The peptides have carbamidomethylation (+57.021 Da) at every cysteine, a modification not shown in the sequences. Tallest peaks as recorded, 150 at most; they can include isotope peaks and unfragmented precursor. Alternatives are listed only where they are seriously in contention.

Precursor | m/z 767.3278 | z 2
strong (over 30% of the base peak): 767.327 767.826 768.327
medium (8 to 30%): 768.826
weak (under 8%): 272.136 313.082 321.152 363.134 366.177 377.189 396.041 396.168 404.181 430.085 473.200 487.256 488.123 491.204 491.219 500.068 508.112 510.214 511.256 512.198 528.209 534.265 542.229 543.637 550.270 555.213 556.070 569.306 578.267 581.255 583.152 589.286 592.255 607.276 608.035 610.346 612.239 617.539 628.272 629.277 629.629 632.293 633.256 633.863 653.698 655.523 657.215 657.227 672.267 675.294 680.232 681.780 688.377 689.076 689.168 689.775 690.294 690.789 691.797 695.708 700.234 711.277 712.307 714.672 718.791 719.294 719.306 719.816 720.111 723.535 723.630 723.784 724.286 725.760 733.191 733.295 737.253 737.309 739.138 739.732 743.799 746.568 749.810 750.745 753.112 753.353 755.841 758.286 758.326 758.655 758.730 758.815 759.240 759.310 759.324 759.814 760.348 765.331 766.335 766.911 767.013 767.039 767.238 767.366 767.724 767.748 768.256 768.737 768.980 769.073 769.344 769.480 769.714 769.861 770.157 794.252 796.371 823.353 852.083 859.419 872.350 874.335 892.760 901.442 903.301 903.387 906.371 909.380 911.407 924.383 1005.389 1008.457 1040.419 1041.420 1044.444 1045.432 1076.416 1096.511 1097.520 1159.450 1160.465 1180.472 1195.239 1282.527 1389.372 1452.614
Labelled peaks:
491.219 → y4
628.272 → y5 +H
765.331 → y6 +H
909.380 → y8 +SG
1040.419 → y9 +M
1282.527 → y11 +NQ
690.294 → y12++ +P
718.791 → y13++ +G
366.177 → b4
712.307 → b7 +QMS
769.344 → b8 +G
906.371 → b9 +H
272.136 → y2-NH3
473.200 → y4-H2O
512.198 → y9-NH3++
633.256 → y11-NH3++
681.780 → y12-NH3++
758.326 → precursor-H2O++
758.815 → precursor-NH3++
767.327 → precursor++
629.277 → y5 iso1
719.294 → y13++ iso1
759.310 → precursor-NH3++ iso1
1041.420 → y9 iso1
Sequence: PGPNQMSGHHDSNR
Probability correct: 0.99
Also possible: none
Elemental formula: C60H92N24O22S; Calculated mass: 1532.6539 Da; Precursor error: -8.4 ppm; Share of listed intensity explained: 33%; Bonds covered: 10 of 13

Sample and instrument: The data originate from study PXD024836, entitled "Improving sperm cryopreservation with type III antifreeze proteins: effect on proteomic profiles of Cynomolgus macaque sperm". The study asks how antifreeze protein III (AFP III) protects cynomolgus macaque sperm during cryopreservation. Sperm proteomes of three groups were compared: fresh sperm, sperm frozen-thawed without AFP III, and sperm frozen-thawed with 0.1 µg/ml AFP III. Recorded for this sample: organism: Macaca fascicularis; material: sperm. Protease used: trypsin. Instrument used: timsTOF Pro.